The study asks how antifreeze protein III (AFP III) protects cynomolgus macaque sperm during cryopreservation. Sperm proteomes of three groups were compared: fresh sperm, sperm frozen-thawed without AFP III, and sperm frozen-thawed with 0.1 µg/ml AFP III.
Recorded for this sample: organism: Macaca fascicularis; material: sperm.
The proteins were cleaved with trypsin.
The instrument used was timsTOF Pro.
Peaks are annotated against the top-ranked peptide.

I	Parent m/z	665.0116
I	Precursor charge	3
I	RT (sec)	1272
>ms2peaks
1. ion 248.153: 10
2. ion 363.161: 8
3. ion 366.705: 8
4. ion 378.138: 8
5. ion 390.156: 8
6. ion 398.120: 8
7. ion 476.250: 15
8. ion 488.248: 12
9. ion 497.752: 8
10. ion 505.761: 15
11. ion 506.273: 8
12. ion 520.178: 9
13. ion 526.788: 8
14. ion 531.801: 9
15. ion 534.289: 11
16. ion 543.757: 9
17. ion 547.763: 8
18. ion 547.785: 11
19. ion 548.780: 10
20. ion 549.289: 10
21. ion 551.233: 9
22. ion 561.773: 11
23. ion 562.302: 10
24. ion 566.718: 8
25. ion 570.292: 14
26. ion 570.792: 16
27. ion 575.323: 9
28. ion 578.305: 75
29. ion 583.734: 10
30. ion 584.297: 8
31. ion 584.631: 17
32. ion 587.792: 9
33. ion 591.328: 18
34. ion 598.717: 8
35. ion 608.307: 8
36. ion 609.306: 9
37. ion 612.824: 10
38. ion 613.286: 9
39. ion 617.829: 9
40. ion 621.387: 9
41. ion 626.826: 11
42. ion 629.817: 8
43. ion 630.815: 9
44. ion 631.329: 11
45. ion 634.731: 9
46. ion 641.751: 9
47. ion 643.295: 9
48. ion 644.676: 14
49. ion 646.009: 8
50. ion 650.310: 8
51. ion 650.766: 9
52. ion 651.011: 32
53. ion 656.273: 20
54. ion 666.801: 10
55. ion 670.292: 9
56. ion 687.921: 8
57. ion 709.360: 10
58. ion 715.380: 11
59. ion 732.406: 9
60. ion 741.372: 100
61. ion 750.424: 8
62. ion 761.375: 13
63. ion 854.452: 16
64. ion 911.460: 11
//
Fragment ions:
* 248.153 = y2+
* 476.250 = b4-NH3+
* 505.761 = b8++
* 547.763 = y10-H2O++
* 561.773 = b9-NH3++
* 570.292 = b9++
* 570.792 = b9++ M+1
* 578.305 = y6+
* 584.297 = y15+++
* 617.829 = b10-H2O++
* 621.387 = b5+
* 626.826 = b10++
* 741.372 = y7+
* 854.452 = y8+
* 911.460 = y16++
Proposed sequence: K[Carbamyl]AHLKPYEEIYGVSSTK (prob. 30%) / KAHLK[Carbamyl]PYEEIYGVSSTK (prob. 5%)